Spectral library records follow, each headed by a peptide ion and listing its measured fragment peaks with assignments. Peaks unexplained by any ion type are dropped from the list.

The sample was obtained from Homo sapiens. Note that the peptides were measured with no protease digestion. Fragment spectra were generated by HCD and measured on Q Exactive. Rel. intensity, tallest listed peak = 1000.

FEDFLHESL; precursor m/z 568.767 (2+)
mass = 120.080; ab = 1000; ion = immonium F
mass = 132.102; ab = 64; ion = y1
mass = 201.123; ab = 33; ion = y2-18
mass = 219.134; ab = 40; ion = y2
mass = 249.123; ab = 431; ion = a2
mass = 251.150; ab = 35; ion = internal LH
mass = 263.103; ab = 15; ion = internal DF
mass = 267.108; ab = 78; ion = internal HE
mass = 277.118; ab = 148; ion = b2
mass = 354.140; ab = 20; ion = internal HES
mass = 380.191; ab = 24; ion = internal LHE
mass = 392.145; ab = 67; ion = b3
mass = 398.217; ab = 18; ion = internal FLH
mass = 467.222; ab = 29; ion = y4-18
mass = 485.234; ab = 151; ion = y4
mass = 513.245; ab = 85; ion = internal DFLH
mass = 527.261; ab = 17; ion = internal FLHE
mass = 598.320; ab = 39; ion = y5
mass = 745.386; ab = 35; ion = y6
mass = 842.403; ab = 30; ion = y7-18
mass = 860.413; ab = 194; ion = y7
mass = 971.447; ab = 39; ion = y8-18
mass = 989.453; ab = 88; ion = y8
Certainty: confident, 99%

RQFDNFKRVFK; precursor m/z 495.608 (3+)
mass = 285.167; ab = 80; ion = b2
mass = 294.181; ab = 85; ion = y2
mass = 339.226; ab = 38; ion = y5^2
mass = 412.760; ab = 99; ion = y6^2
mass = 432.234; ab = 116; ion = b3
mass = 461.270; ab = 103; ion = y7-17^2
mass = 469.782; ab = 263; ion = y7^2
mass = 489.605; ab = 547; ion = precursor-18^3
mass = 489.935; ab = 1000; ion = precursor-17^3
mass = 530.232; ab = 46; ion = b4-17
mass = 531.338; ab = 57; ion = y4-18
mass = 532.322; ab = 40; ion = y4-17
mass = 538.275; ab = 85; ion = b8-17^2
mass = 546.788; ab = 194; ion = b8^2
mass = 547.258; ab = 596; ion = b4
mass = 549.350; ab = 198; ion = y4
mass = 587.809; ab = 57; ion = b9-17^2
mass = 596.323; ab = 111; ion = b9^2
mass = 655.859; ab = 275; ion = y10-18^2
mass = 660.422; ab = 44; ion = y5-17
mass = 669.856; ab = 343; ion = b10^2
mass = 670.356; ab = 362; ion = b10^2 M+1
mass = 677.445; ab = 233; ion = y5
mass = 780.380; ab = 62; ion = a6
mass = 808.374; ab = 83; ion = b6
mass = 824.514; ab = 84; ion = y6
Certainty: confident, 99%